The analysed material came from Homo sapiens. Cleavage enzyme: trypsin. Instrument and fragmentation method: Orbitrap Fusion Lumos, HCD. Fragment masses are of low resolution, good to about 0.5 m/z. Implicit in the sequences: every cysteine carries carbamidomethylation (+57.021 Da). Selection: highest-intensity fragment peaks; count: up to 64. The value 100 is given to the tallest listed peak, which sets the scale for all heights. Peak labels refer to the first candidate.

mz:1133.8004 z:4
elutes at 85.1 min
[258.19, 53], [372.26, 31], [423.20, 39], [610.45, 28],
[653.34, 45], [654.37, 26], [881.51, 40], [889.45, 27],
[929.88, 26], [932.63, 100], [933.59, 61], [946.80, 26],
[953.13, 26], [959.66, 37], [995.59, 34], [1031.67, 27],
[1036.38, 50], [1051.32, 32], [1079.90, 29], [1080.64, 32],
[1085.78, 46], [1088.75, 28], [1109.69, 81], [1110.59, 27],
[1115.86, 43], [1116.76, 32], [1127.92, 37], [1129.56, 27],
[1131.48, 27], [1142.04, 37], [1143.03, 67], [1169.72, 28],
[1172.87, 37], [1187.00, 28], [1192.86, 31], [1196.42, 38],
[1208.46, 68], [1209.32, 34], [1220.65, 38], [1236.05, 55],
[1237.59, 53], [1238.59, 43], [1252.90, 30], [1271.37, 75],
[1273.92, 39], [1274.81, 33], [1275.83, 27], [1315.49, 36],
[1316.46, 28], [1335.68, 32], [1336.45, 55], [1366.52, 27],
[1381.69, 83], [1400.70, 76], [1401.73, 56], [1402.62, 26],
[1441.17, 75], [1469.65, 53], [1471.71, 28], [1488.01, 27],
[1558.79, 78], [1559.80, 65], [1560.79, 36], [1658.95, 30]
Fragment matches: y3 +FEK = 423.20, y5 +TE = 653.34, y7 +DI = 881.51, y8 +N = 995.59, y9 +N = 1109.69, y10 +Q = 1237.59, y11 +Y = 1400.70, y12 +A = 1471.71, y13 +S = 1558.79, b3 +SGI = 258.19, b4 +N = 372.26, b16^2+ = 889.45, b17^2+ +D = 946.80, b22^2+ = 1208.46, b25^2+ +MTN = 1381.69, b27^2+ +LV = 1488.01, y9 M+1 = 1110.59, y10 M+1 = 1238.59, y11 M+1 = 1401.73, y13 M+1 = 1559.80
Suggested sequence: SGINPFDSQ[Deamidated]EAKPYKNDPEILAMTNLVSAYQNNDITEFEK
How sure: toss-up
Not ruled out: SGINPFDSQEAKPYKN[Deamidated]DPEILAMTNLVSAYQNNDITEFEK [long shot]; SGINPFDSQEAKPYKNDPEILAMTNLVSAYQNNDITEFEK as its M+1 isotope [long shot]; SGIN[Deamidated]PFDSQEAKPYKNDPEILAMTNLVSAYQNNDITEFEK [long shot]
Species: Homo sapiens
Observed mass: 4531.172 Da